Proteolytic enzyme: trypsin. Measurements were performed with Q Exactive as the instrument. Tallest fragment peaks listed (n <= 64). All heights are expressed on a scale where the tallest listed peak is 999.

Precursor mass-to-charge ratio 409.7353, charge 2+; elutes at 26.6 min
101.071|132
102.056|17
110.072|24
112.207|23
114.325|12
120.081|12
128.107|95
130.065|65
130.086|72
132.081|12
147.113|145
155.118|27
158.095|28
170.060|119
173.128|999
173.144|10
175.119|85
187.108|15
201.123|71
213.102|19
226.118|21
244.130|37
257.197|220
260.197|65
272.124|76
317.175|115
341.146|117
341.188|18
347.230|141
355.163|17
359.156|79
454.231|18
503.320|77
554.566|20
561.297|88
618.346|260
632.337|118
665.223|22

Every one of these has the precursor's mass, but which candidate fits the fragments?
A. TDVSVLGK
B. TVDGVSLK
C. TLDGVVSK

Option: B; peptide: TVDGVSLK. b and y ions matched: 2 for A, 6 for B and 1 for C.

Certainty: secure
Ions assigned: y1-NH3 (130.086), y1 (147.113), a2 (173.128), internal VS (187.108), b2 (201.123), internal GVS-H2O (226.118), internal GVS (244.130), y2 (260.197), internal VDG (272.124), y3 (347.230), b4-H2O (355.163), internal DGVS (359.156), b5-H2O (454.231), y5 (503.320), y6 (618.346)